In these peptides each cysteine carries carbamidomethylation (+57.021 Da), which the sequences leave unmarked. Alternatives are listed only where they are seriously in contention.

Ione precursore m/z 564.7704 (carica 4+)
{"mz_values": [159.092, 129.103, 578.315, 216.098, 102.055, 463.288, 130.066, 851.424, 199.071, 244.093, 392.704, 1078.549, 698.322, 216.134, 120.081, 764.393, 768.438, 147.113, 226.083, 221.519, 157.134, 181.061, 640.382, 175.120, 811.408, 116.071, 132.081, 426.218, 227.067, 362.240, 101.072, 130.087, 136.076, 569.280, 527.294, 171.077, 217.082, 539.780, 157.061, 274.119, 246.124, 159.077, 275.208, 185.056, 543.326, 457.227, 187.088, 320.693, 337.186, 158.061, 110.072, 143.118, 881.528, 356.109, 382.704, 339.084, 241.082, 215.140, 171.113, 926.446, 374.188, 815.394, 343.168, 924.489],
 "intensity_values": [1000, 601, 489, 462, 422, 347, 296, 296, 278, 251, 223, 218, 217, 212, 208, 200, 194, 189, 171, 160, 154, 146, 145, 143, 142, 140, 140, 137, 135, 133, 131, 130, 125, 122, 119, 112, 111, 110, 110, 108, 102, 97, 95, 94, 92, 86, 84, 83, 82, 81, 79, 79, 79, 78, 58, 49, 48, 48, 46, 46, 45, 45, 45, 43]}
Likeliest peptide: N[Deamidated]QQDDGKMFIGGLSWDTSKK
Posterior probability: 70%
Not ruled out: NQ[Deamidated]QDDGKMFIGGLSWDTSKK, probability 20%
The site of the modification is ambiguous.
Source protein: Heterogeneous nuclear ribonucleoprotein D-like (HNRNPDL, O14979)
Position in protein: 143-162
Organism: Homo sapiens
Peak identities (first sequence): immonium W 159.092; y1-H2O 129.103; y5 578.315; a2 216.098; y4 463.288; y7 851.424; internal-DT-H2O 199.071; b2 244.093; y10 1078.549; internal-SK 216.134; immonium F 120.081; y6 764.393; y1 147.113; b2-H2O 226.083; y7++ 426.218; b2-NH3 227.067; y3 362.240; immonium Q 101.072; y1-NH3 130.087; internal-DT 217.082; y10++ 539.780; internal-SW 274.119; internal-SW-CO 246.124; y2 275.208; internal-IG-CO 143.118; y6++ 382.704; internal-IG 171.113; y6-NH3++ 374.188

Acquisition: The sample originates from Homo sapiens. Recorded for this sample: material: colon tissue; method: LC-MS/MS, Q Exactive HF. Protease for the digest: trypsin. Fragmented using HCD.